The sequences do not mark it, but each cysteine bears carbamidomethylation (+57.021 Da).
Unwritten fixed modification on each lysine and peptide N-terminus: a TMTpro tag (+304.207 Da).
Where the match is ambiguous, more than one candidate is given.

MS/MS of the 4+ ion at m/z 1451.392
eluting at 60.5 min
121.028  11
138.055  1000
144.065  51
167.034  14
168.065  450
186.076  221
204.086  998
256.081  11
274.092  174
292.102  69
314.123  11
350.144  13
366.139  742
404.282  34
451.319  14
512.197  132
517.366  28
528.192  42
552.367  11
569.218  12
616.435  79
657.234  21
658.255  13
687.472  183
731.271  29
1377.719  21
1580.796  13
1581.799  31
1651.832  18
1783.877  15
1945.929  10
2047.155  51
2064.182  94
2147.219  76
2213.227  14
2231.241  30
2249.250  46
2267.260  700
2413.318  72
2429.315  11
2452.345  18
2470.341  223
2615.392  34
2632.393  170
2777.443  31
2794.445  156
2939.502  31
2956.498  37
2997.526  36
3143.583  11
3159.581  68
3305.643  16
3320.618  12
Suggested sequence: VLVAPPSEEANTTK with an N-glycan of about 3738 Da, composition not settled [90%]
Neutral mass: 5801.539 Da
Ions assigned:
138.055: ox HexNAc fragment
144.065: ox HexNAc fragment
168.065: ox HexNAc-2H2O
186.076: ox HexNAc-H2O
204.086: ox HexNAc
274.092: ox NeuAc-H2O
292.102: ox NeuAc
366.139: ox HexHexNAc
404.282: b1
451.319: y1
512.197: ox HexHexNAcFuc
517.366: b2
528.192: ox Hex2HexNAc
552.367: y2
616.435: b3
657.234: ox HexHexNAcNeuAc
687.472: b4
1377.719: y10
2064.182: Y0
2267.260: Y1
2413.318: Y1+Fuc
2470.341: Y2
2632.393: Y3
2794.445: Y4
2956.498: Y5

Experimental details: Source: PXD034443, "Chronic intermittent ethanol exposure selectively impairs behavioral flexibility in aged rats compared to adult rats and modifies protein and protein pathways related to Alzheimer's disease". The sample was sourced from Rattus norvegicus. The sample: material: hippocampus; time: young adult (8 weeks old at start); tmt mix: ethanol gavage and water gavage rats; fraction: 23. Protease for the digest: trypsin. Mass spectrometer used: Q Exactive HF.